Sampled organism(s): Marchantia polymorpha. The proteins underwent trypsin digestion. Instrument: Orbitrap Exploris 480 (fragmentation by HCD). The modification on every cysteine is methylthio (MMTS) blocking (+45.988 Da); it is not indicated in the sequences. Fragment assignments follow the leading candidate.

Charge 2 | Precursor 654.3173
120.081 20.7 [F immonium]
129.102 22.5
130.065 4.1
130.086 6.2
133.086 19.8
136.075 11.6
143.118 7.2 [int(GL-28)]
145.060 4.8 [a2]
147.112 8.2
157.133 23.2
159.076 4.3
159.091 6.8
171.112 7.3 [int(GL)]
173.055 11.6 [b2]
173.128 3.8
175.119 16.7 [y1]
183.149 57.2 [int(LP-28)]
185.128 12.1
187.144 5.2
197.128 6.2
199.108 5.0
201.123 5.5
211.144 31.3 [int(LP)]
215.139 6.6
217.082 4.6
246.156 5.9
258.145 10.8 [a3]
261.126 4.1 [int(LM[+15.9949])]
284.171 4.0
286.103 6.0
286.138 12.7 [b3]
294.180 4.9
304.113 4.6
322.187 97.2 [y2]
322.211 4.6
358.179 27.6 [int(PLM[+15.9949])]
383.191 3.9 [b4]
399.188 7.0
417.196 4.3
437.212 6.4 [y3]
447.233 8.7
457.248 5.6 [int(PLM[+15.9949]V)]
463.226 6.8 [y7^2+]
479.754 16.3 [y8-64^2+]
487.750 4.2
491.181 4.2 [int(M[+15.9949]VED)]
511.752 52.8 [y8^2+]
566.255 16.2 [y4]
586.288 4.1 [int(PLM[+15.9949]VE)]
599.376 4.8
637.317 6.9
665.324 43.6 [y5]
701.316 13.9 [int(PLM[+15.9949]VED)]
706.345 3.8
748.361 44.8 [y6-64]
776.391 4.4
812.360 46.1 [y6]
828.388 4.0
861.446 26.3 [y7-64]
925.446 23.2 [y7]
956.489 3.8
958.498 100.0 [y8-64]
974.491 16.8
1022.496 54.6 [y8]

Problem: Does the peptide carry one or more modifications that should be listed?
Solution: Yes, the following: oxidation on M6.

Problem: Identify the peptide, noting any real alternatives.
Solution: DGLPLM[+15.9949]VEDFR
Estimated confidence: confident

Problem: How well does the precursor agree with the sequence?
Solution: The deviation from the calculated m/z of 654.3186 is -2.1 ppm.